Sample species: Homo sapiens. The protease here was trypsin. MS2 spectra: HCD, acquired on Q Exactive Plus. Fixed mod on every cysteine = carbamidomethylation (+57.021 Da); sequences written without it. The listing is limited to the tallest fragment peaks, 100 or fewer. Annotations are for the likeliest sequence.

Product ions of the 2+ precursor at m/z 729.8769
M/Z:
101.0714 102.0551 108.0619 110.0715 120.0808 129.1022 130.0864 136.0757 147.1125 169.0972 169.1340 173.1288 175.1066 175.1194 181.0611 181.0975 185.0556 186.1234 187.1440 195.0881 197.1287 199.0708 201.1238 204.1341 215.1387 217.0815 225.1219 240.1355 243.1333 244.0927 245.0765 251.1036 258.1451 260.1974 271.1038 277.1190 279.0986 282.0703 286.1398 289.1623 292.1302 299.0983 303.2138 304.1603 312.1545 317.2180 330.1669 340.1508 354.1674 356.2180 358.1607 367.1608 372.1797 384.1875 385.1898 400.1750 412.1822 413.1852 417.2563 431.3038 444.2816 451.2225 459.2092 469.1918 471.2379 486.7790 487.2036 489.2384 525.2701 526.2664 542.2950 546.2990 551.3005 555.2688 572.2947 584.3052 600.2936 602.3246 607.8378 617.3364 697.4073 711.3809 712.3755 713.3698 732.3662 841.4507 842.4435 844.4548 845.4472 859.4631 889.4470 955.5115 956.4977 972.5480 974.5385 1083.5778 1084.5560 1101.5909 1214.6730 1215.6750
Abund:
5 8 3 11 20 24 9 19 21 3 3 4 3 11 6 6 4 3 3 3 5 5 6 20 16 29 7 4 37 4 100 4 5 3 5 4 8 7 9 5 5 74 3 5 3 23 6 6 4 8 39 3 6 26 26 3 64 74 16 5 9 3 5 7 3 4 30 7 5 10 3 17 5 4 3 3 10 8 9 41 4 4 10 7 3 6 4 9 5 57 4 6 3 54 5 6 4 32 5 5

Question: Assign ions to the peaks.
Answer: y1 = 147.1125, y2 = 303.2138, y3 = 417.2563, y4 = 546.2990, y5 = 617.3364, y7 = 859.4631, y8 = 972.5480, y8++ = 486.7790, y9 = 1101.5909, y9++ = 551.3005, y10 = 1214.6730, y10++ = 607.8378, b2 = 245.0765, b3 = 358.1607, b4 = 487.2036, b5 = 600.2936, y1-H2O = 129.1022, y1-NH3 = 130.0864, y7-H2O = 841.4507, y7-NH3 = 842.4435, y8-NH3 = 955.5115, y9-H2O = 1083.5778, y9-NH3 = 1084.5560, y9-H2O++ = 542.2950, b3-H2O = 340.1508, b4-H2O = 469.1918, a2 = 217.0815, a3 = 330.1669, a4 = 459.2092, a5 = 572.2947, internal EL-CO = 215.1387, internal EL-H2O = 225.1219, internal EL = 243.1333, internal EN = 244.0927, internal LEL = 356.2180, imm E = 102.0551, y10 isotope = 1215.6750

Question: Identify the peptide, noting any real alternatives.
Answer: DELELELAENRK
Probability correct: 99%

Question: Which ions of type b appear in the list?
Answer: b2, b3, b4 and b5.

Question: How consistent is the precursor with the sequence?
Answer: The theoretical m/z is 729.8754, which gives an error of +2.1 ppm.